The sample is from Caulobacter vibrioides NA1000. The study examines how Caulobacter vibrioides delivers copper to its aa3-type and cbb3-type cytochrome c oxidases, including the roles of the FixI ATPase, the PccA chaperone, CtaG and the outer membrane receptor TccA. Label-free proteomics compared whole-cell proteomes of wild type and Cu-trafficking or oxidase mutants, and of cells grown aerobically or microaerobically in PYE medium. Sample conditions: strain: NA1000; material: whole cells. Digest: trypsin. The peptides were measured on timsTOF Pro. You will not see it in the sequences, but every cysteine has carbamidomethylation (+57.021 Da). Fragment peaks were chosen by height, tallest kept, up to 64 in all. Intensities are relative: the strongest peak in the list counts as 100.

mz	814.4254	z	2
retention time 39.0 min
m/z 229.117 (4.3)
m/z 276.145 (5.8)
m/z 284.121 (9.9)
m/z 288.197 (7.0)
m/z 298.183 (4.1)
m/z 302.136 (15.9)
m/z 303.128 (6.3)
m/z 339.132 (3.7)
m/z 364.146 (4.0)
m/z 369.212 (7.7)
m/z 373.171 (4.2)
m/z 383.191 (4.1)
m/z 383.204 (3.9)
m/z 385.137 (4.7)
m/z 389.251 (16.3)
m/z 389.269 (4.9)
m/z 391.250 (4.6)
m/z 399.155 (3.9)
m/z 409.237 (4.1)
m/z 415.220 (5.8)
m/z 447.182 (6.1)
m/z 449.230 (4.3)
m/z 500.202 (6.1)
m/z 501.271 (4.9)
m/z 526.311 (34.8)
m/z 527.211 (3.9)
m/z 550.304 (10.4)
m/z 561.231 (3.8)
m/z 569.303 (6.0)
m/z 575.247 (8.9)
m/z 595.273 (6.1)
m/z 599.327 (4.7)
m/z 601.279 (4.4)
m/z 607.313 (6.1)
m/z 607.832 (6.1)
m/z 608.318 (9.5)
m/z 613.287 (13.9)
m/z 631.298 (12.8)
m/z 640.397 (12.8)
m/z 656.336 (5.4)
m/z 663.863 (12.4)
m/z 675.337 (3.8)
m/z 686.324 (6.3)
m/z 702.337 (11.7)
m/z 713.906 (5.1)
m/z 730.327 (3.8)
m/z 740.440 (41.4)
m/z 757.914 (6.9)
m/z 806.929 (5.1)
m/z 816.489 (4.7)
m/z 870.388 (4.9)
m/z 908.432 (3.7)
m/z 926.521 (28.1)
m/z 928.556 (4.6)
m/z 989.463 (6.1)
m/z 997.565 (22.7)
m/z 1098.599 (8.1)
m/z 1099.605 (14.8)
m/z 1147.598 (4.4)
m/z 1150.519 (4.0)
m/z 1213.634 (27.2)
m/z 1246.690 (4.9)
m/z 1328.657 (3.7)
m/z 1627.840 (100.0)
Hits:
1) DSVIDTAWTIHTLR [99%]
Modified residues: none
Molecular formula: C72H114N20O23
Calculated monoisotopic mass: 1626.8366 Da
Intensity explained: 60%
Cleavages seen: 9 of 13
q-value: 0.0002
Source protein: DUF2170 domain-containing protein (CCNA_02448, A0A0H3C934)
Location: 73-86
Measured neutral mass: 1626.836 Da
Cleavage: one end was not made by the enzyme
Order taken from the database: D1-V3, T12-R14
Peak identities:
m/z 229.117 (4.3) = internal ID
m/z 276.145 (5.8) = ?
m/z 284.121 (9.9) = b3-18
m/z 288.197 (7.0) = ?
m/z 298.183 (4.1) = ?
m/z 302.136 (15.9) = b3
m/z 303.128 (6.3) = ?
m/z 339.132 (3.7) = ?
m/z 364.146 (4.0) = ?
m/z 369.212 (7.7) = ?
m/z 373.171 (4.2) = ?
m/z 383.191 (4.1) = ?
m/z 383.204 (3.9) = ?
m/z 385.137 (4.7) = ?
m/z 389.251 (16.3) = y3
m/z 389.269 (4.9) = ?
m/z 391.250 (4.6) = ?
m/z 399.155 (3.9) = ?
m/z 409.237 (4.1) = ?
m/z 415.220 (5.8) = b4
m/z 447.182 (6.1) = ?
m/z 449.230 (4.3) = ?
m/z 500.202 (6.1) = ?
m/z 501.271 (4.9) = ?
m/z 526.311 (34.8) = y4
m/z 527.211 (3.9) = ?
m/z 550.304 (10.4) = ?
m/z 561.231 (3.8) = ?
m/z 569.303 (6.0) = ?
m/z 575.247 (8.9) = ?
m/z 595.273 (6.1) = ?
m/z 599.327 (4.7) = ?
m/z 601.279 (4.4) = ?
m/z 607.313 (6.1) = y10^2
m/z 607.832 (6.1) = ?
m/z 608.318 (9.5) = ?
m/z 613.287 (13.9) = b6-18
m/z 631.298 (12.8) = b6
m/z 640.397 (12.8) = ?
m/z 656.336 (5.4) = ?
m/z 663.863 (12.4) = y11^2
m/z 675.337 (3.8) = ?
m/z 686.324 (6.3) = ?
m/z 702.337 (11.7) = b7
m/z 713.906 (5.1) = ?
m/z 730.327 (3.8) = ?
m/z 740.440 (41.4) = y6
m/z 757.914 (6.9) = ?
m/z 806.929 (5.1) = ?
m/z 816.489 (4.7) = ?
m/z 870.388 (4.9) = b8-18
m/z 908.432 (3.7) = ?
m/z 926.521 (28.1) = y7
m/z 928.556 (4.6) = ?
m/z 989.463 (6.1) = b9
m/z 997.565 (22.7) = y8
m/z 1098.599 (8.1) = y9
m/z 1099.605 (14.8) = ?
m/z 1147.598 (4.4) = ?
m/z 1150.519 (4.0) = ?
m/z 1213.634 (27.2) = y10
m/z 1246.690 (4.9) = ?
m/z 1328.657 (3.7) = ?
m/z 1627.840 (100.0) = precursor